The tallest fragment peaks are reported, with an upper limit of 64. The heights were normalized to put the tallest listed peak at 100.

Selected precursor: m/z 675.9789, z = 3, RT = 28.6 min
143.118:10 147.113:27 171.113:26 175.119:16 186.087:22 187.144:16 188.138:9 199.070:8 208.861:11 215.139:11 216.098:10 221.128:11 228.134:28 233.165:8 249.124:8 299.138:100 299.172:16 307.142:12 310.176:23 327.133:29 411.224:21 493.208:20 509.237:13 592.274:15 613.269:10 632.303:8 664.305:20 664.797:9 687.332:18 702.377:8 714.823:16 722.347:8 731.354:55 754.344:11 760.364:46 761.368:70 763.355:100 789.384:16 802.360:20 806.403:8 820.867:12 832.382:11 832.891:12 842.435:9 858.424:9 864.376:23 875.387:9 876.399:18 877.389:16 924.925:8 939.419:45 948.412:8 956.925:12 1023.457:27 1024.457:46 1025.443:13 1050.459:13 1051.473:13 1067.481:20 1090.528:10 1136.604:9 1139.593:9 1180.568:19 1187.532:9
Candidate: LGQSDPTM[Oxidation]LQHDFETYK
Est. probability: 0.99
Alternatives: n/a
Elemental formula: C88H132N22O31S
Calculated mass: 2024.9150 Da
Precursor mass error: -0.0 ppm
Share of listed intensity explained: 43%
Cleavages seen: 15 of 16
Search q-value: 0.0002
Stretches of unproven order: F13-E14
Assignments:
- y1 +K, 147.113
- y2 +Y, 310.176
- y3 +T, 411.224
- y5 +FE, 687.332
- y6 +D, 802.360
- y7 +H, 939.419
- y8 +Q, 1067.481
- y9 +L, 1180.568
- y10 2+ +M[Oxidation], 664.305
- y11 2+ +T, 714.823
- y12 2+ +P, 763.355
- y13 2+ +D, 820.867
- y14 2+ +S, 864.376
- y16 2+ +GQ, 956.925
- b2 +LG, 171.113
- b3 +Q, 299.172
- y8-NH3, 1050.459
- y10-CH4SO 2+, 632.303
- y12-CH4SO 2+, 731.354
- y12-H2O 2+, 754.344
- y14-CH4SO 2+, 832.382
- y16-CH4SO 2+, 924.925
- y16-NH3 2+, 948.412
- a2, 143.118
- y14-CH4SO 2+ 13C, 832.891

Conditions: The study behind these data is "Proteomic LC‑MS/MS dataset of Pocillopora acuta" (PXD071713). The sample was obtained from Pocillopora acuta. Conditions of this sample: material: whole larvae (pool of 10); time: stage 4 settler. Proteins were proteolysed with trypsin. For these measurements the instrument was Q Exactive HF and fragmentation was done by HCD.